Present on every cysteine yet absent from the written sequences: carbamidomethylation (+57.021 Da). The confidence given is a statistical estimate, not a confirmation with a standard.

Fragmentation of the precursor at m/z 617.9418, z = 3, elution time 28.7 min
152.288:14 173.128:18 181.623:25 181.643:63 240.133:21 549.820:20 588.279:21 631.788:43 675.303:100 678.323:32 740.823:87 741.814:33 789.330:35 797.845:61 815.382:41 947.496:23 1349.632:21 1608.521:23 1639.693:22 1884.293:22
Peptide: GSLNMSSCSLHLDSSEK
How sure: highly likely, 90%
Molecular formula: C73H122N22O30S2; Calculated mass: 1850.8139 Da; Precursor mass error: -5.6 ppm; Share of listed intensity explained: 58%; Bonds covered: 6 of 16; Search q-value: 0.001; Protein match: Oxysterol-binding protein homolog 1 (SWH1, P35845); Location: 326-342; Species: Saccharomyces cerevisiae; Measured neutral mass: 1850.804 Da; Order not fixed by the main ion series: G1-L3, S7-L10, L12-K17
Annotated peaks: b(3)-H2O at 240.133, y(11)²⁺ at 631.788, y(12)²⁺ at 675.303, y(6) at 678.323, y(13)²⁺ at 740.823, y(14)-NH3²⁺ at 789.330, y(14)²⁺ at 797.845, y(7) at 815.382

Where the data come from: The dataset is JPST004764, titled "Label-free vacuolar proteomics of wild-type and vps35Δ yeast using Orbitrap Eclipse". Sample origin: Saccharomyces cerevisiae. Conditions of this sample: strain: BY4741; material: isolated vacuoles; genotype: vps35 deletion; time: stationary phase. Proteins were subjected to digestion with trypsin. The instrument was Orbitrap Eclipse, and the fragmentation method was HCD.